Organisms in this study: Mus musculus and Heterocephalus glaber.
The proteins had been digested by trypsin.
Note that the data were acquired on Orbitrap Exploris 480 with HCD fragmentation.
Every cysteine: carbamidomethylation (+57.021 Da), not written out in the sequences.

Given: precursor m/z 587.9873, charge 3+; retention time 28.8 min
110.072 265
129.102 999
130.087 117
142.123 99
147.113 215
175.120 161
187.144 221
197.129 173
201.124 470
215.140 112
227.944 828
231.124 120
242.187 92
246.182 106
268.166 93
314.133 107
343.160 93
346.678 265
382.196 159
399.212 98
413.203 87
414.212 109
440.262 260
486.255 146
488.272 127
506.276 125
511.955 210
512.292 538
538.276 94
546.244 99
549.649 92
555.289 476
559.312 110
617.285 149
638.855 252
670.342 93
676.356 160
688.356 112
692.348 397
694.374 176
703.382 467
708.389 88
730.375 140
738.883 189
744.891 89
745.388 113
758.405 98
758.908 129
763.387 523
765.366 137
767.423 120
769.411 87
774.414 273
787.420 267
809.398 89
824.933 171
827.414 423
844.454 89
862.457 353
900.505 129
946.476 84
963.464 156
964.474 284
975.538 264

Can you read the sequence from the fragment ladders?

The precursor is at m/z 587.9873, its charge is 3+, and its neutral mass is 1760.940 Da.

Beginning at water plus a proton (19.018), read the y ions from the C-terminus:
y1 147.113: +128.095 = K
y2 246.182: +99.069 = V
y4 440.262: +194.080 = a gap that could be G + H
y5 555.289: +115.027 = D
y6 692.348: +137.059 = H
y7 763.387: +71.039 = A
y8 862.457: +99.070 = V
y9 975.538: +113.081 = L/I
From the last y ion to the intact peptide (MH+): 786.41 = a gap, left open

Stepping through the b ions from the N-terminus, beginning from a proton (1.007):
b? 486.255: +485.248 = a gap, left open
b? 688.356: +202.101 = a mass that would fit T + T
b? 787.420: +99.064 = V
b? 900.505: +113.085 = L/I

Together the steps give <485.248><202.101>VLVAHD<194.080>VK, with each open stretch written as its mass. L is written for L/I.

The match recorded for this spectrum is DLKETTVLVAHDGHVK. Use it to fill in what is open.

DLKE accounts for the 485.248 gap (calc. 485.249).
TT accounts for the 202.101 gap (calc. 202.095).
GH accounts for the 194.080 gap (calc. 194.080).
Its calculated mass is 1760.942 Da, and the precursor gives 1760.940.

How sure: 99%
Ion assignments: 129.102 is y1-H2O, 763.387 is y7, 555.289 is y5, 201.124 is a2, 703.382 is y13++, 692.348 is y6, 862.457 is y8, 787.420 is b7, 110.072 is H immonium, 346.678 is y6++, 975.538 is y9, 440.262 is y4, 638.855 is y12++, 147.113 is y1, 511.955 is y14+++, 694.374 is y13-H2O++, 382.196 is y7++, 486.255 is b4, 900.505 is b8, 758.908 is y14-NH3++, 488.272 is y9++, 767.423 is y14++, 130.087 is y1-NH3, 688.356 is b6, 246.182 is y2, 670.342 is b6-H2O, 242.187 is internal LK, 549.649 is y15+++, 769.411 is b7-H2O